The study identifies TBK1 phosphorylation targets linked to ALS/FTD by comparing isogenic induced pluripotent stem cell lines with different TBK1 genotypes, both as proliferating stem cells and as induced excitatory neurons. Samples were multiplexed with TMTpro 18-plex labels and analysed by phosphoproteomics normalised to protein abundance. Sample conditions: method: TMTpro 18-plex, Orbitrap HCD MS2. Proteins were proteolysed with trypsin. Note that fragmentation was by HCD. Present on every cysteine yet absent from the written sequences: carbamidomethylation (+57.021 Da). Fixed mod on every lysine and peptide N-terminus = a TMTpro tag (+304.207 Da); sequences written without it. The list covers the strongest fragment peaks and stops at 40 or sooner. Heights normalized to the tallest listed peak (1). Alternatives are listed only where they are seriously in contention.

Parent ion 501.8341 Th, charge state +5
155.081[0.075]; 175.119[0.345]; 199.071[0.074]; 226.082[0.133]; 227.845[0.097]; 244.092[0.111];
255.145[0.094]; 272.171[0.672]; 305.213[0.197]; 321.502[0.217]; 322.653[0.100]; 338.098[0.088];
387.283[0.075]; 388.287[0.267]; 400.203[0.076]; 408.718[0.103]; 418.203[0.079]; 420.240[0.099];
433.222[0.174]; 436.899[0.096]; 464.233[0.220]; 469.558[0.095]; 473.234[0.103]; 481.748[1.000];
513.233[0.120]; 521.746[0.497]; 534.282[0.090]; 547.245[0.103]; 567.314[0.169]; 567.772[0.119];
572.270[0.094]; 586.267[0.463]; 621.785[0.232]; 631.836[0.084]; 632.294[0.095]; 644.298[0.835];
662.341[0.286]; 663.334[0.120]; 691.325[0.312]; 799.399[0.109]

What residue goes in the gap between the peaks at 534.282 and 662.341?
Gap: 128.059 | Match: glutamine (Q) | Residue mass: 128.059

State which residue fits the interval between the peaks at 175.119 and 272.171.
The observed gap, 97.052, agrees with the residue mass of proline (P), 97.053.

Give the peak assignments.
155.081 [int(PG)], 175.119 [y1], 244.092 [int(QD)], 255.145 [y2-17], 272.171 [y2], 305.213 [tag ion], 321.502 [y8(3+)], 400.203 [b4(2+)], 420.240 [b1], 433.222 [y7(2+)], 464.233 [b5(2+)], 473.234 [y8-17(2+)], 481.748 [y8(2+)], 513.233 [b6-17(2+)], 521.746 [b6(2+)], 534.282 [b2], 567.772 [y10(2+)], 586.267 [b7(2+)], 621.785 [b8(2+)], 632.294 [y11(2+)], 662.341 [b3], 691.325 [int(PGNRHE)], 799.399 [b4]

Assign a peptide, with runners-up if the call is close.
DNQHQDEAEGDPGNRHEPR
Reliability: 99%
Close rivals: none found